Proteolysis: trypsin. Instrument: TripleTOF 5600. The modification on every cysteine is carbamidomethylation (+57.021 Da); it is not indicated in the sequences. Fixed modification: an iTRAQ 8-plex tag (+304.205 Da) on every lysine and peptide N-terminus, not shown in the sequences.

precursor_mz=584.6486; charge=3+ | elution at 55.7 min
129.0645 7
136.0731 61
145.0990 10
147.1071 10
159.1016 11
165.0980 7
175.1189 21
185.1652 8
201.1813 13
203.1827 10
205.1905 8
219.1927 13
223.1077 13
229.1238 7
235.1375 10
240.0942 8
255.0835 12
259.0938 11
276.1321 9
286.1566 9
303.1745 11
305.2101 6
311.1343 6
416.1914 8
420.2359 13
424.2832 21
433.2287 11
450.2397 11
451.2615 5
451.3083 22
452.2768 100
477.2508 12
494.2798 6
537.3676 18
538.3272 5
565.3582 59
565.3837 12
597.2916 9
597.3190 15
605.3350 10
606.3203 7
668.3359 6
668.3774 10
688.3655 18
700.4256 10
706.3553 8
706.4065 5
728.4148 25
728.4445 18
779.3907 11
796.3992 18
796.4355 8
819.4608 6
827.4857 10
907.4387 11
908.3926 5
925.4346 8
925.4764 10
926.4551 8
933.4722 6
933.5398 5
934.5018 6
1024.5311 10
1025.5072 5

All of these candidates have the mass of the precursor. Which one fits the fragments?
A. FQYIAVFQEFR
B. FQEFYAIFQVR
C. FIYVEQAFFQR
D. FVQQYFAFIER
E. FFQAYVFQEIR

Choose C, FIYVEQAFFQR. The b and y ion matches total 2 for A, 2 for B, 9 for C, 2 for D and 2 for E.

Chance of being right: 99%
Peak annotations: 136.0731: immonium Y; 175.1189: y1; 276.1321: int FQ; 303.1745: y2; 305.2101: intact tag; 424.2832: a1; 450.2397: y3; 452.2768: b1; 537.3676: a2; 565.3582: b2; 668.3359: y5; 700.4256: a3; 728.4148: b3; 796.3992: y6; 827.4857: b4; 907.4387: y7-H2O; 925.4346: y7